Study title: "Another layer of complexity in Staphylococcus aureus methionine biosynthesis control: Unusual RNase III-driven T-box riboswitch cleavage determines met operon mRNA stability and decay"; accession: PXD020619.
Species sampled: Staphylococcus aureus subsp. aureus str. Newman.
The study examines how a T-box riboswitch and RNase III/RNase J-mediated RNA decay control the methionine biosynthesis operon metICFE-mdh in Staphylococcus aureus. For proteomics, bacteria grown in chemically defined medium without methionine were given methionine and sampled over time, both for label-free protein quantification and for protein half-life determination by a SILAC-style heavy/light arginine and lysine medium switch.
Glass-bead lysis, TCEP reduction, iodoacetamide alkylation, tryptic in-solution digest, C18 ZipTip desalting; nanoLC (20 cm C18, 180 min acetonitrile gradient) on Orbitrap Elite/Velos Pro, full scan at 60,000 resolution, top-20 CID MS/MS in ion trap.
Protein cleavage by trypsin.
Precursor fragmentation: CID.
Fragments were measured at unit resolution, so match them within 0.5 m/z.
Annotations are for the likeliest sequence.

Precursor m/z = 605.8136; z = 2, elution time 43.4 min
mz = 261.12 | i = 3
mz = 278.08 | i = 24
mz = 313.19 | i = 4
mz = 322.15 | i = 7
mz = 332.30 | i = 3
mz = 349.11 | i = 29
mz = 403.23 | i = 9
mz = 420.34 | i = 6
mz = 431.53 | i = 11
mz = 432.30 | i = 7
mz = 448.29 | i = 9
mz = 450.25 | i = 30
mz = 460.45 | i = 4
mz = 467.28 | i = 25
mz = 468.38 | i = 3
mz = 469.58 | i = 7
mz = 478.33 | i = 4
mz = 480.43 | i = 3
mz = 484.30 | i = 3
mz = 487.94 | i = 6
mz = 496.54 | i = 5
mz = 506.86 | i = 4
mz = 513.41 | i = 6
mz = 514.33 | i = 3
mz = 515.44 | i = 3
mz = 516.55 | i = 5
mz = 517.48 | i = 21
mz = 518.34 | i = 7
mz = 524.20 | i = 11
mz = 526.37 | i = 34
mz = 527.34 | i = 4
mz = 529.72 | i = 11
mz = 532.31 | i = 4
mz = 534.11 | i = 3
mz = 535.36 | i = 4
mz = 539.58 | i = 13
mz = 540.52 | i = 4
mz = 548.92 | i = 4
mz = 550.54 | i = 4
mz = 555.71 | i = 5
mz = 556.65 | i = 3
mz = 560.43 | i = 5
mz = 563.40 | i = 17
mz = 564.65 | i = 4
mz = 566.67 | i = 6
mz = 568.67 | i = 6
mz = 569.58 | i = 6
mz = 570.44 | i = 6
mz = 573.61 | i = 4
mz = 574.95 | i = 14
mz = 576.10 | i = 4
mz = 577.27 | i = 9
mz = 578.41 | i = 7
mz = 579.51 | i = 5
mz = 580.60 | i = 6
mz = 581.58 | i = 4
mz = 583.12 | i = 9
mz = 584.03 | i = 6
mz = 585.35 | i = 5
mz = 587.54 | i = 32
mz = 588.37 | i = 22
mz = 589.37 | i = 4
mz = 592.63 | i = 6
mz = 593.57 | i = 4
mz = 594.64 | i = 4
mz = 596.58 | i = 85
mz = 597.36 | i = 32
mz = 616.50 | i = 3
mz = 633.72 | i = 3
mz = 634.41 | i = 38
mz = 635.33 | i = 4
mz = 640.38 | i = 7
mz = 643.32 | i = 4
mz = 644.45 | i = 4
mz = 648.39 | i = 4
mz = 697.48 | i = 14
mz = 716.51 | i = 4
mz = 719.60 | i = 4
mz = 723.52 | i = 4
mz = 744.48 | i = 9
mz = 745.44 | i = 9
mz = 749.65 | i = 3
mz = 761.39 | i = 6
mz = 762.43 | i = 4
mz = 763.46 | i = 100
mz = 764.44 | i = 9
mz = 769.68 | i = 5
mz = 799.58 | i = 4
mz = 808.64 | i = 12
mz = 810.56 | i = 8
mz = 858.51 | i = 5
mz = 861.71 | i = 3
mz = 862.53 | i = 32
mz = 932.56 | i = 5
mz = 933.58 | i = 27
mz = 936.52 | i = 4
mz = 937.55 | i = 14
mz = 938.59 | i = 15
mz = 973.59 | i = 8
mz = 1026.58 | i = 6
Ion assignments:
261.12  b2-NH3+
278.08  b2+
322.15  y2+
349.11  b3+
420.34  a4+
448.29  b4+
450.25  y3+
467.28  y8++
563.40  y4+
577.27  b5+
596.58  precursor-H2O++
634.41  y5+
635.33  y5+ isotope
648.39  b6+
744.48  b7-NH3+
761.39  b7+
763.46  y6+
764.44  y6+ isotope
862.53  y7+
933.58  y8+
1026.58  b9+
Potential peptides: {"YNAVEAIQHR(+10)": "99%"}
Modified residues: a heavy SILAC label on R10 | Molecular formula: C46[13C]6H81N13[15N]4O16 | Monoisotopic mass: 1209.6130 Da | Share of listed intensity explained: 46% | Precursor neutral mass: 1209.613 Da